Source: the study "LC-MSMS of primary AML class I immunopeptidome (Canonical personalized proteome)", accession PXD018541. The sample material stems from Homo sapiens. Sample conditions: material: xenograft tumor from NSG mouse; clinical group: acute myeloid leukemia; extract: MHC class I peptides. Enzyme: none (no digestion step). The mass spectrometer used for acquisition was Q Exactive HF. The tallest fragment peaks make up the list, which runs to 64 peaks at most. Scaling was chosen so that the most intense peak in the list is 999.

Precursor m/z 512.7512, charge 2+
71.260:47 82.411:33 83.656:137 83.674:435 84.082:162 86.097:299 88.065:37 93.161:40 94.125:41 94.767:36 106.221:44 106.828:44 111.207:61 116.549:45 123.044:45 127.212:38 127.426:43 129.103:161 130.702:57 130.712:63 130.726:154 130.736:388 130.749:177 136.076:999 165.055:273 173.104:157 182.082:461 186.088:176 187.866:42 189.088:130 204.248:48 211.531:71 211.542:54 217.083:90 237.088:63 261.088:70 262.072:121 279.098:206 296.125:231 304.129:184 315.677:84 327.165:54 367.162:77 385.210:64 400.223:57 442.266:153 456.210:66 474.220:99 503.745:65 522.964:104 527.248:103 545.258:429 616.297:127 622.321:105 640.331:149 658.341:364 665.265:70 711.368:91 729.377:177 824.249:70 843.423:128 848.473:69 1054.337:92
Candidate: DTKEAIANY (confidence 0.99)
Elemental formula: C44H69N11O17
Calculated mass: 1023.4873 Da
Error: +0.5 ppm
Matched intensity: 54%
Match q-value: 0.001
Protein match: Protein SCO1 homolog, mitochondrial (SCO1, O75880)
Position in protein: 208-216
Organism: Homo sapiens
Order not shown by the fragments: D1-T2, K3-E4
Assignments:
182.08 y1 +Y
296.13 y2 +N
367.16 y3 +A
217.08 b2 +DT
474.22 b4 +KE
545.26 b5 +A
658.34 b6 +I
729.38 b7 +A
843.42 b8 +N
279.10 y2-NH3
327.17 b3-H2O
456.21 b4-H2O
527.25 b5-H2O
640.33 b6-H2O
711.37 b7-H2O
189.09 a2
503.75 prec-H2O(2+)
186.09 internal AN
385.21 internal EAIA
442.27 internal KEAI
84.08 immonium K-NH3
86.10 immonium L/I
136.08 immonium Y